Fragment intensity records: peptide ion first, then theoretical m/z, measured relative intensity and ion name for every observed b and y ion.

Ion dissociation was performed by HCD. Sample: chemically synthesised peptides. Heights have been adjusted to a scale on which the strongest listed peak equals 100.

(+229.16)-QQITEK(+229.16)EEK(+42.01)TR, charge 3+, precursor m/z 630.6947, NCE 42
175.119 : 100 <y1>; 276.167 : 12 <y2>; 358.229 : 66 <b1>; 446.272 : 35 <y3>; 486.287 : 66 <b2>;
531.311 : 21 <y6^2>; 575.315 : 35 <y4>; 593.863 : 15 <b6^2>; 599.371 : 26 <b3>; 646.356 : 14 <y8^2>;
658.385 : 26 <b7^2>; 700.419 : 16 <b4>; 702.898 : 10 <y9^2>; 704.357 : 13 <y5>; 722.906 : 24 <b8^2>;
766.928 : 17 <y10^2>; 807.959 : 9 <b9^2>; 829.462 : 16 <b5>; 858.483 : 34 <b10^2>; 1291.706 : 9 <y8>;
1404.790 : 6 <y9>

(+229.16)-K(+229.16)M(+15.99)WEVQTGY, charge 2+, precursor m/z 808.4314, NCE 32
182.081 : 14 <y1>; 239.103 : 15 <y2>; 340.150 : 11 <y3>; 468.209 : 7 <y4>; 525.296 : 54 <b4^2>;
567.277 : 3 <y5>; 574.831 : 41 <b5^2>; 587.428 : 20 <b1>; 638.860 : 100 <b6^2>; 689.384 : 46 <b7^2>;
717.894 : 26 <b8^2>; 734.464 : 5 <b2>; 920.543 : 4 <b3>; 1049.585 : 22 <b4>; 1148.654 : 19 <b5>;
1276.712 : 8 <b6>

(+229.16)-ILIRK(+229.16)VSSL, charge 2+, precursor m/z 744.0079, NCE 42
219.134 : 3 <y2>; 343.254 : 100 <b1>; 456.338 : 79 <b2>; 516.342 : 4 <y7^2>; 541.894 : 14 <b5^2>;
569.422 : 54 <b3>; 572.884 : 9 <y8^2>; 591.429 : 12 <b6^2>; 634.945 : 8 <b7^2>; 678.461 : 18 <b8^2>;
725.523 : 29 <b4>; 762.492 : 23 <y5>; 918.593 : 12 <y6>; 1031.677 : 11 <y7>; 1144.761 : 28 <y8>

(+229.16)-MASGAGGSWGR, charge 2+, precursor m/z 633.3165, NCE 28
175.119 : 48 <y1>; 232.140 : 8 <y2>; 361.211 : 100 <b1>; 418.220 : 9 <y3>; 432.248 : 47 <b2>;
519.280 : 24 <b3>; 576.301 : 16 <b4>; 619.295 : 18 <y6>; 647.338 : 26 <b5>; 690.332 : 7 <y7>;
747.353 : 27 <y8>; 761.381 : 24 <b7>; 834.385 : 40 <y9>; 848.413 : 57 <b8>; 905.422 : 72 <y10>;
1034.493 : 16 <b9>; 1091.514 : 22 <b10>

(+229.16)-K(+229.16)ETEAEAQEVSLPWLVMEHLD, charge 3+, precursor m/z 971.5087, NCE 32
384.188 : 24 <y3>; 473.784 : 8 <b4^2>; 509.303 : 4 <b5^2>; 513.230 : 8 <y4>; 570.281 : 7 <y9^2>;
573.824 : 30 <b6^2>; 609.343 : 29 <b7^2>; 644.271 : 14 <y5>; 673.372 : 45 <b8^2>; 737.893 : 100 <b9^2>;
743.339 : 8 <y6>; 787.427 : 50 <b10^2>; 830.943 : 59 <b11^2>; 856.423 : 7 <y7>; 887.485 : 32 <b12^2>;
1029.051 : 7 <b14^2>; 1085.593 : 8 <b15^2>; 1139.555 : 47 <y9>; 1146.641 : 7 <b6>; 1217.678 : 8 <b7>;
1252.639 : 9 <y10>; 1265.169 : 6 <b18^2>; 1339.672 : 10 <y11>

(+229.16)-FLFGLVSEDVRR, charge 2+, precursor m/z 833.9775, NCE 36
175.119 : 100 <y1>; 331.220 : 2 <y2>; 377.239 : 42 <b1>; 430.288 : 34 <y3>; 490.323 : 36 <b2>;
545.315 : 9 <y4>; 637.391 : 21 <b3>; 645.862 : 3 <y11^2>; 694.413 : 17 <b4>; 746.922 : 29 <b11^2>;
761.390 : 4 <y6>; 807.497 : 25 <b5>; 860.458 : 3 <y7>; 906.565 : 20 <b6>; 973.543 : 2 <y8>;
993.597 : 6 <b7>; 1030.564 : 8 <y9>; 1122.640 : 8 <b8>; 1177.632 : 10 <y10>; 1237.667 : 45 <b9>;
1290.716 : 6 <y11>; 1336.735 : 8 <b10>; 1492.836 : 27 <b11>

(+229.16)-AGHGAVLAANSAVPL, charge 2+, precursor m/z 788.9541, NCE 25
229.155 : 100 <y2>; 328.223 : 6 <y3>; 418.253 : 6 <b7^2>; 453.772 : 19 <b8^2>; 489.290 : 24 <b9^2>;
495.288 : 2 <b3>; 546.312 : 38 <b10^2>; 589.828 : 57 <b11^2>; 623.346 : 3 <b5>; 625.346 : 68 <b12^2>;
674.880 : 49 <b13^2>; 722.415 : 5 <b6>; 835.499 : 5 <b7>; 906.536 : 5 <b8>; 977.573 : 3 <b9>;
1249.685 : 6 <b12>; 1348.753 : 30 <b13>

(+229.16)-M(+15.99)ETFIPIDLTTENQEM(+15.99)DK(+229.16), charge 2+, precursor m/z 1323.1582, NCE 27
376.276 : 37 <y1>; 377.206 : 5 <b1>; 491.303 : 3 <y2>; 506.248 : 9 <b2>; 607.296 : 6 <b3>;
638.338 : 6 <y3>; 754.364 : 21 <b4>; 767.381 : 4 <y4>; 867.448 : 100 <b5>; 889.938 : 3 <y13^2>;
895.439 : 2 <y5>; 946.480 : 2 <y14^2>; 1009.482 : 7 <y6>; 1077.585 : 6 <b7>; 1138.525 : 2 <y7>;
1192.612 : 17 <b8>; 1239.572 : 5 <y8>; 1305.696 : 6 <b9>; 1340.620 : 7 <y9>; 1406.744 : 2 <b10>;
1453.704 : 12 <y10>; 1568.731 : 2 <y11>; 1636.834 : 2 <b12>; 1778.868 : 21 <y13>; 1891.952 : 2 <y14>

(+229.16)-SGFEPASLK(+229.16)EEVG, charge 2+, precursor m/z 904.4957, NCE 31
317.202 : 23 <b1>; 374.224 : 15 <b2>; 521.292 : 29 <b3>; 579.832 : 3 <y9^2>; 650.335 : 100 <b4>;
688.403 : 30 <b9^2>; 747.387 : 6 <b5>; 752.924 : 38 <b10^2>; 790.451 : 23 <y5>; 817.445 : 81 <b11^2>;
818.425 : 41 <b6>; 866.980 : 48 <b12^2>; 903.535 : 9 <y6>; 990.567 : 10 <y7>; 1018.541 : 7 <b8>;
1061.604 : 3 <y8>; 1158.657 : 49 <y9>; 1287.699 : 5 <y10>; 1491.789 : 3 <y12>

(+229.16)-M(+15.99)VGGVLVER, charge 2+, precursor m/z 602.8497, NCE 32
175.119 : 100 <y1>; 304.162 : 7 <y2>; 377.206 : 24 <b1>; 403.230 : 3 <y3>; 476.274 : 7 <b2>;
516.314 : 7 <y4>; 533.295 : 1 <b3>; 590.317 : 9 <b4>; 615.382 : 3 <y5>; 672.404 : 12 <y6>;
689.385 : 40 <b5>; 729.425 : 56 <y7>; 802.469 : 45 <b6>; 828.494 : 71 <y8>; 901.538 : 21 <b7>;
1030.580 : 25 <b8>

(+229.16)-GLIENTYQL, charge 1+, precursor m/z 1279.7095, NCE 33
260.160 : 4 <y2>; 287.192 : 27 <b1>; 400.276 : 100 <b2>; 423.224 : 2 <y3>; 513.360 : 86 <b3>;
642.402 : 94 <b4>; 756.445 : 80 <b5>; 857.493 : 71 <b6>; 993.525 : 1 <y8>; 1020.556 : 43 <b7>;
1148.615 : 36 <b8>